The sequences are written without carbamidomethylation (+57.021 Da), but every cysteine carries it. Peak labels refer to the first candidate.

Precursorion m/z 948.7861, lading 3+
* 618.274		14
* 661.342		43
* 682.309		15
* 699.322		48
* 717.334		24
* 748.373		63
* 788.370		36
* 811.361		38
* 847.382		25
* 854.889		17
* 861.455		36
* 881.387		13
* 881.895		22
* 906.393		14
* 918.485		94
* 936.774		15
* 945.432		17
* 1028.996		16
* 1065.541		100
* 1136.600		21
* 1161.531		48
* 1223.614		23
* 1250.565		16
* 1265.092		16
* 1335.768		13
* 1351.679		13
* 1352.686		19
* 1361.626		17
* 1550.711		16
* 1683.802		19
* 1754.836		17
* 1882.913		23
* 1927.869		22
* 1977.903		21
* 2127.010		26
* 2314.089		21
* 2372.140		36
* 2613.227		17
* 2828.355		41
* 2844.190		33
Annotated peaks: y6 at 661.342, y7 +S at 748.373, y8 +L at 861.455, y9 +G at 918.485, y10 +F at 1065.541, y11 +A at 1136.600, y12 +S at 1223.614, y14 +GA at 1351.679, y18 at 1683.802, y19 +A at 1754.836, y20 +Q at 1882.913, y22^2+ +SS at 1028.996, y25 +SVA at 2314.089, y28^2+ +GTG at 1265.092, b7 at 618.274, b8 +V at 717.334, b9 +A at 788.370, b13 at 1161.531, b18 at 1550.711, y29-NH3 at 2613.227, b8-H2O at 699.322, y14 iso1 at 1352.686
Leading candidate: DVTGTGSVASSQASASSGASAFGLSSENAIK (99%)
Mods: none
Calculated mass: 2843.3421 Da
Precursor mass error: -2.0 ppm
Share of listed intensity explained: 65%
Measured neutral mass: 2843.336 Da

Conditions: Digest: trypsin. The instrument in this experiment was timsTOF Pro.